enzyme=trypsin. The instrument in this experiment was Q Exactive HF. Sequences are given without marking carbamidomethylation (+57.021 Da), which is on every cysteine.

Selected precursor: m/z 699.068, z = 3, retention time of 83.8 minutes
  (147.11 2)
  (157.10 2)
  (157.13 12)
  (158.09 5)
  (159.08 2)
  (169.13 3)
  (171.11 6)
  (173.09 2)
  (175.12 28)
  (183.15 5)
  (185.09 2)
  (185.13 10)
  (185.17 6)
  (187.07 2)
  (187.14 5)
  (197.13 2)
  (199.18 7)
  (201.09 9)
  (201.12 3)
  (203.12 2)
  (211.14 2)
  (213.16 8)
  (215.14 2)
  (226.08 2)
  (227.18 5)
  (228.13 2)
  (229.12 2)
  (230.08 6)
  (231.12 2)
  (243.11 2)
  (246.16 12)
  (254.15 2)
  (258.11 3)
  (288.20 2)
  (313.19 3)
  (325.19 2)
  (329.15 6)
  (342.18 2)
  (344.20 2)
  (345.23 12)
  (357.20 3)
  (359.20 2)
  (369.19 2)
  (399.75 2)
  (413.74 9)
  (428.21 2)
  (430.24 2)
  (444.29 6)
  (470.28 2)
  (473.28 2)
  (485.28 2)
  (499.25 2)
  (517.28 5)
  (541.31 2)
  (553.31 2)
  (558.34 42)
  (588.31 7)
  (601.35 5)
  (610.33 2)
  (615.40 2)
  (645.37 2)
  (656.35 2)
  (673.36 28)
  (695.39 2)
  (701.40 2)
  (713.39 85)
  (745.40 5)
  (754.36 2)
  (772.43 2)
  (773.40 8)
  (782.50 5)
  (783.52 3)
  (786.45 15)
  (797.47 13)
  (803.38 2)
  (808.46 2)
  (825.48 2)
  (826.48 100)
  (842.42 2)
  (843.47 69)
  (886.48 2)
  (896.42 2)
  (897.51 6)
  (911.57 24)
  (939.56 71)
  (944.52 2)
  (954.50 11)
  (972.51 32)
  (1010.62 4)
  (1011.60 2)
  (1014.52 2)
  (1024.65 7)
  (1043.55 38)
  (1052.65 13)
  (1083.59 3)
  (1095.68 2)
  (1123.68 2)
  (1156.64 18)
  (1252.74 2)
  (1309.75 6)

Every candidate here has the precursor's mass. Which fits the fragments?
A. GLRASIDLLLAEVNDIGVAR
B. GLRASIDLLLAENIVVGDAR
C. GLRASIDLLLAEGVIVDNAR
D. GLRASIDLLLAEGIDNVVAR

Candidate D. The number of matched b and y ions is 18 for A, 18 for B, 20 for C and 23 for D.

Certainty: 0.99
Interpreted peaks: 826.48 is b8 | 713.39 is b7 | 939.56 is b9 | 843.47 is y8 | 558.34 is y5 | 1043.55 is y10 | 972.51 is y9 | 175.12 is y1 | 673.36 is y6 | 911.57 is a9 | 1156.64 is y11 | 786.45 is y7 | 1052.65 is b10 | 345.23 is y3 | 157.13 is int(LA-CO) | 246.16 is y2 | 954.50 is y9-H2O | 185.13 is int(LA) | 413.74 is b8²⁺ | 201.09 is int(AE) | 1024.65 is a10 | 199.18 is int(LL-CO) | 444.29 is y4 | 329.15 is int(DNV) | 171.11 is b2 | 1309.75 is b13 | 230.08 is int(DN) | 227.18 is int(LL) | 158.09 is y1-NH3 | 313.19 is int(NVV) | 258.11 is int(AEG) | 357.20 is b7²⁺ | 201.12 is int(SI) | 541.31 is y5-NH3 | 1095.68 is a11 | 1123.68 is b11 | 428.21 is int(DNVV) | 470.28 is b9²⁺ | 173.09 is int(AE-CO) | 187.07 is int(EG) | 485.28 is b5 | 695.39 is b7-H2O | 1252.74 is b12 | 159.08 is int(AS)